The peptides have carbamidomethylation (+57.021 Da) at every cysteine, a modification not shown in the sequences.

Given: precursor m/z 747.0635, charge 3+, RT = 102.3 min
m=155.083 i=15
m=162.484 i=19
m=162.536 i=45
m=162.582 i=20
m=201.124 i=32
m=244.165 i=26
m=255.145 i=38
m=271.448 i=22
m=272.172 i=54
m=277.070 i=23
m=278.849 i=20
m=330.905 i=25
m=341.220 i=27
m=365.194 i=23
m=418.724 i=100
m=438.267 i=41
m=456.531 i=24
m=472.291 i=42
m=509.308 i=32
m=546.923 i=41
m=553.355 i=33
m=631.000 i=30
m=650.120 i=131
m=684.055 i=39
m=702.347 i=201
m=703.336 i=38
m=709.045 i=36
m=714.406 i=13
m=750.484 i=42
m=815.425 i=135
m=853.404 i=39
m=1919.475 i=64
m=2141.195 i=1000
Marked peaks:
| m/z | ion |
|---|---|
| 750.48 | y7 |
| 438.27 | y4 |
| 553.36 | y10++ |
| 509.31 | y5 |
| 201.12 | a2 |
| 341.22 | y3 |
| 244.17 | y2 |
| 714.41 | precursor-H3PO4+++ |
Top hit: DIIRQPS(ph)EDEIIKLAPPPK (highly likely, 90%)
Modified residues: phosphorylation on S7; Elemental formula: C97H164N25O33P; Calculated mass: 2238.1661 Da; Precursor mass error: +1.1 ppm; Bond coverage: 6 of 18; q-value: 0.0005

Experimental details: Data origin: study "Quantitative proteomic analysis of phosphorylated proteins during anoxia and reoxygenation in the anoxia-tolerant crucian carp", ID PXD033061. The sample was obtained from Carassius carassius. The protein sample was treated with trypsin for digestion. Instrument used: Q Exactive.